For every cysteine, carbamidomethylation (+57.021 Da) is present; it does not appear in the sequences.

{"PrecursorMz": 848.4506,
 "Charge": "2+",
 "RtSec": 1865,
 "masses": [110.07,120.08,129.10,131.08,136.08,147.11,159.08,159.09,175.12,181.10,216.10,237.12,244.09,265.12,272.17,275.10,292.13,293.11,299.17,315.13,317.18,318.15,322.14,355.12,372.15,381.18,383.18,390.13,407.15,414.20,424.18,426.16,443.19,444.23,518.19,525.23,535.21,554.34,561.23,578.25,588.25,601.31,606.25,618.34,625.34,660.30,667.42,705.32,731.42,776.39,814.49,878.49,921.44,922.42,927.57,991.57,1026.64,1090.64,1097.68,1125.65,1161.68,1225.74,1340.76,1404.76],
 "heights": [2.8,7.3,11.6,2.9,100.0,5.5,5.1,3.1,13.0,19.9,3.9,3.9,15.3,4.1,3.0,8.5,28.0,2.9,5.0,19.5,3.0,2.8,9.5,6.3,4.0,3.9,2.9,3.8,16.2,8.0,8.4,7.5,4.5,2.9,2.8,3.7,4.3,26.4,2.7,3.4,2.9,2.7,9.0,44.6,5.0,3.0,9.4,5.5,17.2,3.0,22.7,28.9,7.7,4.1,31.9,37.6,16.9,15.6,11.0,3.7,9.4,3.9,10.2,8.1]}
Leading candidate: YQDQAVLFIPAM(+15.99)KR
Posterior probability: 99%
Alternative assignments: none
Modifications: oxidation on M12 | Source protein: Platelet glycoprotein VI (GP6, Q9HCN6) | Taxon: Homo sapiens | Residues the ladder does not order: Y1-Q2, P10-K13
Assigned peaks: imm. F at 120.08, imm. Y at 136.08, y1 at 175.12, internal QD-CO at 216.10, internal QD at 244.09, b2-NH3 at 275.10, b2 at 292.13, internal QAV at 299.17, internal DQA at 315.13, internal QDQ at 372.15, b3-NH3 at 390.13, b3 at 407.15, internal DQAV at 414.20, internal QDQA at 443.19, internal PAM(+15.99)K at 444.23, b4-NH3 at 518.19, b4 at 535.21, y5-CH4SO at 554.34, a5 at 578.25, y5-NH3 at 601.31, b5 at 606.25, y5 at 618.34, y6-CH4SO at 667.42, b6 at 705.32, y6 at 731.42, y7-CH4SO at 814.49, y7 at 878.49, y8-CH4SO at 927.57, y8 at 991.57, y9-CH4SO at 1026.64, y9 at 1090.64, y10-CH4SO at 1097.68, y10 at 1161.68, y11-CH4SO at 1225.74, y12-CH4SO at 1340.76, y12 at 1404.76

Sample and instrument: The biological source of the sample is Homo sapiens. Recorded for this sample: material: urine; clinical group: healthy; extract: protein fraction (ultrafiltration retentate, digested); fraction: fraction 6; method: LC-MS/MS, Q Exactive. The experiment used HCD for fragmentation.